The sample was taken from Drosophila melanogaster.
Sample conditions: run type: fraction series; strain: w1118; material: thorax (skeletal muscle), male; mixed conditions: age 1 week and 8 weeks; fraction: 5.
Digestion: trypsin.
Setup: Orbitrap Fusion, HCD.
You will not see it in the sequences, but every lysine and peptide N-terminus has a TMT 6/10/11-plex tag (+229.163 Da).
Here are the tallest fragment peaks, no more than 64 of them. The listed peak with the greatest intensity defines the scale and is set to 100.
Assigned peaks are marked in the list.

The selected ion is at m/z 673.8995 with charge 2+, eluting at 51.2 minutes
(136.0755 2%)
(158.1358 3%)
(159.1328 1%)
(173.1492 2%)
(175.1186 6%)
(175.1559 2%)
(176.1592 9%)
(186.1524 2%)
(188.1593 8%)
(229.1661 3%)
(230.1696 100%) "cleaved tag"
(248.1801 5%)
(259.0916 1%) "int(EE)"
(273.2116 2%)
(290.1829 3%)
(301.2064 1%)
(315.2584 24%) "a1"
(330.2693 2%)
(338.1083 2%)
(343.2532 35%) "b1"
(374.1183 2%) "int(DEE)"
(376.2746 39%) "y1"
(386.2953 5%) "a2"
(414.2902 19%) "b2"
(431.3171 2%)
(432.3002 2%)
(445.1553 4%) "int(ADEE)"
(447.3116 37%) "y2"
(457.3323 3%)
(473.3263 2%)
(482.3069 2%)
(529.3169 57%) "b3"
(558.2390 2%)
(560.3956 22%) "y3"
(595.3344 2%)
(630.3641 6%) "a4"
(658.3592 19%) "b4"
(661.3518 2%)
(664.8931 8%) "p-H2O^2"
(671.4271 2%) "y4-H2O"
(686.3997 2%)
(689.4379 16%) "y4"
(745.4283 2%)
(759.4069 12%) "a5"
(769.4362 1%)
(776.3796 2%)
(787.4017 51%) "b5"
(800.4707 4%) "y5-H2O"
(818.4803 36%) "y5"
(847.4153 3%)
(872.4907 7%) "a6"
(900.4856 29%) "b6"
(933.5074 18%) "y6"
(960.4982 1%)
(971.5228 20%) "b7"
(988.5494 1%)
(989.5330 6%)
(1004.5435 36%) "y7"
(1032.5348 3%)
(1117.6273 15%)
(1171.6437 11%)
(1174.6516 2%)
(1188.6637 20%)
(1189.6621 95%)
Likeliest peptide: LADEEIAK
Reliability: almost certain, 99%
Modifications: only the fixed ones | Cleavages seen: 7 of 7 | Organism: Drosophila melanogaster | Residues whose order the peaks leave open: none